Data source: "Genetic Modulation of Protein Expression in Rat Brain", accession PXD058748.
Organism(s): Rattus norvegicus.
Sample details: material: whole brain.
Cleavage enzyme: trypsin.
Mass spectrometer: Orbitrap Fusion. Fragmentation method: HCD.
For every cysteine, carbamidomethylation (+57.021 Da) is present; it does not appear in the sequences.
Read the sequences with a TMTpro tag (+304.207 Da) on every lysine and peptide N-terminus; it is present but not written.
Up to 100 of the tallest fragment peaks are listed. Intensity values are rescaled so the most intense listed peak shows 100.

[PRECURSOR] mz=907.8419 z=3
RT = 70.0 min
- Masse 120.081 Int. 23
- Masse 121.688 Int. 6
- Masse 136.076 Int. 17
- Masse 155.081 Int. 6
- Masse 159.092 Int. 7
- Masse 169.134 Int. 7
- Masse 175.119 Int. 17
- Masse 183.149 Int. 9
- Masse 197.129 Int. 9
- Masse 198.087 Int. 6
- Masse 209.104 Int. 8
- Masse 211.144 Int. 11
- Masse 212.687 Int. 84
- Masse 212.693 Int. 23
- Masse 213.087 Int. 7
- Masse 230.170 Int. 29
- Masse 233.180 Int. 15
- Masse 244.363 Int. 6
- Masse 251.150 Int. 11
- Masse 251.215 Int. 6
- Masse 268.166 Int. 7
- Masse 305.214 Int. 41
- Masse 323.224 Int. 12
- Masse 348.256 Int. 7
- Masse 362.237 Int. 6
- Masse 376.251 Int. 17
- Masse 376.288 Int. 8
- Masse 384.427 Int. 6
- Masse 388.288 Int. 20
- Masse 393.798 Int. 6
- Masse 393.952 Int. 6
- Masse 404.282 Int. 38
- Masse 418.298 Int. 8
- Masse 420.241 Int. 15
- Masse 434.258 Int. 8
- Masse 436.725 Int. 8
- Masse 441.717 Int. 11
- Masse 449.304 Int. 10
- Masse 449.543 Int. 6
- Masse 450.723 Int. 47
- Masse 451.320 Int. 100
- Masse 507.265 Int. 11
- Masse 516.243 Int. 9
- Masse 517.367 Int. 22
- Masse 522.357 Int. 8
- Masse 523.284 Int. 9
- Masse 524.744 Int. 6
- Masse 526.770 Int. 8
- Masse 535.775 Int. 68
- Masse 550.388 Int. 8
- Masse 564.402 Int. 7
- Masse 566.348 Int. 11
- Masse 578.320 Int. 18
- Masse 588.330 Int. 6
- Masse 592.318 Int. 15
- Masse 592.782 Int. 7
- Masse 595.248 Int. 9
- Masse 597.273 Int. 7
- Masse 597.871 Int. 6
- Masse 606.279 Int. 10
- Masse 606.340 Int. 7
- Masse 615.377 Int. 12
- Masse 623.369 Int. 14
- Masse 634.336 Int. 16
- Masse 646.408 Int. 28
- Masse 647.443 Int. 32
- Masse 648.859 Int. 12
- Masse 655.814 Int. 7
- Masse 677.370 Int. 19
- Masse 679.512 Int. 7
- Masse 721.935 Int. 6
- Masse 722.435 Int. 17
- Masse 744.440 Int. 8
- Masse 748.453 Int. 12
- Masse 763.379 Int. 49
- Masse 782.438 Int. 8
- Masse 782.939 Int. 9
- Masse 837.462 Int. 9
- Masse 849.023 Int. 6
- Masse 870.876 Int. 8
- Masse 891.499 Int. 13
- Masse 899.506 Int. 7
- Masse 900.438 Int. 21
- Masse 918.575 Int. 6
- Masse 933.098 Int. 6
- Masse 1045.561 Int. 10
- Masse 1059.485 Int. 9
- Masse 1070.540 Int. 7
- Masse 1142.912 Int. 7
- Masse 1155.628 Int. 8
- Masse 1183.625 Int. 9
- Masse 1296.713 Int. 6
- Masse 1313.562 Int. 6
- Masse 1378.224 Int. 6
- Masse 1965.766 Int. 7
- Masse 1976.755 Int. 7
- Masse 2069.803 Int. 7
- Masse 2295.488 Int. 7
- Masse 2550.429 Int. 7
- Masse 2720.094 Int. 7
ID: AEEEHLGILGPLIHADVGDK, probability 99%
Modified residues: only the fixed ones
Formula: C109[13C]14H199N27[15N]4O37
Calculated monoisotopic mass: 2720.4994 Da
Intensity explained: 41%
Backbone bonds with an ion: 16 of 19
Protein: Ceruloplasmin (Cp, A0A8I6A708)
Protein's organism: Rattus norvegicus
Neutral mass: 2720.504 Da
Order not shown by the fragments: P11-L12, H14-A15
What each peak is:
451.320	y1
566.348	y2
623.369	y3
722.435	y4
837.462	y5
1045.561	y7
523.284	y7^2
376.251	b1
634.336	b3
763.379	b4
900.438	b5
450.723	b5^2
507.265	b6^2
1070.540	b7
535.775	b7^2
1183.625	b8
592.318	b8^2
1296.713	b9
648.859	b9^2
677.370	b10^2
782.438	b12^2
441.717	b5-H2O^2
526.770	b7-H2O^2
348.256	a1
606.340	a3
1155.628	a8
268.166	internal LGP
305.214	whole tag
782.939	b12^2 iso1